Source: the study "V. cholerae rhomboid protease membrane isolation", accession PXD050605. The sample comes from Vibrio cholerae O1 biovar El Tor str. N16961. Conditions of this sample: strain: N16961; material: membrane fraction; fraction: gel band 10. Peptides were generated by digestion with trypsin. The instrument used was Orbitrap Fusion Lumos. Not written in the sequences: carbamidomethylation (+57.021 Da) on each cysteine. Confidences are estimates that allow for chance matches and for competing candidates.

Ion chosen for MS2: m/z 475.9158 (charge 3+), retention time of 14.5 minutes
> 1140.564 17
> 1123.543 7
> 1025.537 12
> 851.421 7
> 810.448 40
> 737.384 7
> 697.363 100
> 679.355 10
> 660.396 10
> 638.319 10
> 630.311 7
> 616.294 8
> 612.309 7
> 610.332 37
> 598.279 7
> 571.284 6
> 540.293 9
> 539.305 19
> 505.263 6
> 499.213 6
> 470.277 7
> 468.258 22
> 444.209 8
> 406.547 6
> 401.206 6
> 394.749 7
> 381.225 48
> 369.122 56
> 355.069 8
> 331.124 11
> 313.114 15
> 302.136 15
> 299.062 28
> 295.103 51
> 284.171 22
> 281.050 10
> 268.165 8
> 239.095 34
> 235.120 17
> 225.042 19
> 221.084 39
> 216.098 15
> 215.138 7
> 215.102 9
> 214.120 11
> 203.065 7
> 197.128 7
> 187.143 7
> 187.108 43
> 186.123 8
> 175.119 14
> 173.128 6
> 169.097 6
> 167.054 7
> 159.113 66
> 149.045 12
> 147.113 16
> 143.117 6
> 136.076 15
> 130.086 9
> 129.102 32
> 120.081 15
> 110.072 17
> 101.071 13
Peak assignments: 147.113 = y1 +K, 284.171 = y2 +H, 381.225 = y3 +P, 468.258 = y4 +S, 610.332 = y6 +AA, 697.363 = y7 +S, 810.448 = y8 +L, 1025.537 = y10 +SQ, 1140.564 = y11 +D, 187.108 = b2 +VS, 401.206 = b4 +VD, 616.294 = b6 +SQ, 129.102 = y1-H2O, 130.086 = y1-NH3, 679.355 = y7-H2O, 1123.543 = y11-NH3, 169.097 = b2-H2O, 268.165 = b3-H2O, 598.279 = b6-H2O, 159.113 = a2, 203.065 = int(DS), 215.102 = int(VD), 216.098 = int(SQ), 235.120 = int(PH), 302.136 = int(SVD), 313.114 = int(DSQ-H2O), 331.124 = int(DSQ), 444.209 = int(DSQL), 101.071 = Imm-Q, 110.072 = Imm-H
Ranking:
1) VSVDSQLSAASPHK	0.99
Chemical formula: C60H100N18O22 | Matched intensity: 58% | Bonds covered: 10 of 13 | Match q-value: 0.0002 | Taxon: Vibrio cholerae